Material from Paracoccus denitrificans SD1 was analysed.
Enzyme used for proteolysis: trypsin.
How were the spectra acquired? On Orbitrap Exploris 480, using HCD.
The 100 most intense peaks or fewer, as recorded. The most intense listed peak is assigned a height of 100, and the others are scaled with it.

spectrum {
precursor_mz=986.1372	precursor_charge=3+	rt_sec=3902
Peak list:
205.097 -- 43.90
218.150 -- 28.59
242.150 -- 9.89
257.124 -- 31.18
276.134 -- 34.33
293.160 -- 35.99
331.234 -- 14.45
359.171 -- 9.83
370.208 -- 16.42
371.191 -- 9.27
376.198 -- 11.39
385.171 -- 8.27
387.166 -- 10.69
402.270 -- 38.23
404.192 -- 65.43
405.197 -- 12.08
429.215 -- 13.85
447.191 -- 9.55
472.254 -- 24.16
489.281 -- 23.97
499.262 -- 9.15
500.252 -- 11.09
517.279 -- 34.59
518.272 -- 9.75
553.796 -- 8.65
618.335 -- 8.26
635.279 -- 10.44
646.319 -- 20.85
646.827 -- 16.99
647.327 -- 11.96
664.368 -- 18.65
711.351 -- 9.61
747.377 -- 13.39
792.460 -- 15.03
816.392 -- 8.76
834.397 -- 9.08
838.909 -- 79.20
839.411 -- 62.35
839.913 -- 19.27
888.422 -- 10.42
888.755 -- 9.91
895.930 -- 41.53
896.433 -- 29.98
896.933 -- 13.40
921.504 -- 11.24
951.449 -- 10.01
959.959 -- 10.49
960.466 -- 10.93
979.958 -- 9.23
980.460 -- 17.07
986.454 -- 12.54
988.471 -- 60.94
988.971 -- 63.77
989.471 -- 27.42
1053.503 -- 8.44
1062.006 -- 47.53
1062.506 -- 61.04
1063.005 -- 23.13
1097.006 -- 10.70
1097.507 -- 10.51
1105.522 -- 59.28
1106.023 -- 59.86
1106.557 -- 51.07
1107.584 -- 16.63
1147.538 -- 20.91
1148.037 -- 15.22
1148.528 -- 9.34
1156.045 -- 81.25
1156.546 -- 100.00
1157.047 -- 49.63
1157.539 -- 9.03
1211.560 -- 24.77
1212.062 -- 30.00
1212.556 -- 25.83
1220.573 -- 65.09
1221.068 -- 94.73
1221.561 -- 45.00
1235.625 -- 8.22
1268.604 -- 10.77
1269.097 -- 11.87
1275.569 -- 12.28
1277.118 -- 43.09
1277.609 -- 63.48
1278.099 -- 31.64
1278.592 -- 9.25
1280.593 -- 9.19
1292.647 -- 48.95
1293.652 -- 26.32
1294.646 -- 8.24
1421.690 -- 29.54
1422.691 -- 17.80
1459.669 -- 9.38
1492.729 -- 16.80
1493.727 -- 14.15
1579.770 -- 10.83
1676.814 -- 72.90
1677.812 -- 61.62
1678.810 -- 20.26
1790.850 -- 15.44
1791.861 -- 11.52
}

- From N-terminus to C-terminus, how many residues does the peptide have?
  Residues: 28.

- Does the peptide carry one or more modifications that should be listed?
  None to report.

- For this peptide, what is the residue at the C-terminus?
  Lysine (K).

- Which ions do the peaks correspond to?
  {"218.150": "y2", "331.234": "y3", "402.270": "y4", "664.368": "y6", "792.460": "y7", "921.504": "y8", "553.796": "y10++", "1235.625": "y11", "1292.647": "y12", "1421.690": "y13", "711.351": "y13++", "1492.729": "y14", "1579.770": "y15", "1676.814": "y16", "838.909": "y16++", "1790.850": "y17", "895.930": "y17++", "959.959": "y18++", "988.471": "y19++", "1062.006": "y20++", "1105.522": "y21++", "1156.045": "y22++", "1277.118": "y24++", "205.097": "b2", "276.134": "b3", "404.192": "b4", "517.279": "b5", "646.319": "b6", "834.397": "b8", "1280.593": "b12", "951.449": "y18-NH3++", "979.958": "y19-NH3++", "1097.006": "y21-NH3++", "1147.538": "y22-NH3++", "1268.604": "y24-NH3++", "387.166": "b4-NH3", "499.262": "b5-H2O", "500.252": "b5-NH3", "816.392": "b8-H2O", "1211.560": "b23-H2O++", "376.198": "a4", "489.281": "a5", "980.460": "precursor-NH3+++", "242.150": "int. QL", "257.124": "int. GAQ", "370.208": "int. GAQL", "371.191": "int. QLE", "385.171": "int. PSAE", "405.197": "b4 isotope", "647.327": "b6 isotope", "839.411": "y16++ isotope", "839.913": "y16++ 2nd isotope", "896.433": "y17++ isotope", "896.933": "y17++ 2nd isotope", "960.466": "y18++ isotope", "988.971": "y19++ isotope", "989.471": "y19++ 2nd isotope", "1062.506": "y20++ isotope", "1063.005": "y20++ 2nd isotope", "1097.507": "y21-NH3++ isotope", "1106.023": "y21++ isotope", "1148.037": "y22-NH3++ isotope", "1156.546": "y22++ isotope", "1157.047": "y22++ 2nd isotope", "1157.539": "y22++ 3rd isotope", "1212.062": "b23-H2O++ isotope", "1212.556": "b23-H2O++ 2nd isotope", "1269.097": "y24-NH3++ isotope", "1277.609": "y24++ isotope", "1293.652": "y12 isotope", "1294.646": "y12 2nd isotope", "1422.691": "y13 isotope", "1493.727": "y14 isotope", "1677.812": "y16 isotope", "1678.810": "y16 2nd isotope", "1791.861": "y17 isotope"}

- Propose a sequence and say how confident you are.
  1. FGAQLETSFGQNPSAEGEGQEKFDALAK	confident, 99%

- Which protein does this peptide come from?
  Amino acid/amide ABC transporter substrate-binding protein, HAAT family (Pden_3932, A1B904), residues 262 to 289.

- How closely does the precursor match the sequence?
  Since the calculated m/z is 986.1368, the error works out to +0.4 ppm.

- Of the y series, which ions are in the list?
  y2, y3, y4, y6, y7, y8, y10, y11, y12, y13, y14, y15, y16, y17, y18, y19, y20, y21, y22 and y24.

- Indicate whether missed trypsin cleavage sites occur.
  The number of missed sites is 1: after K22.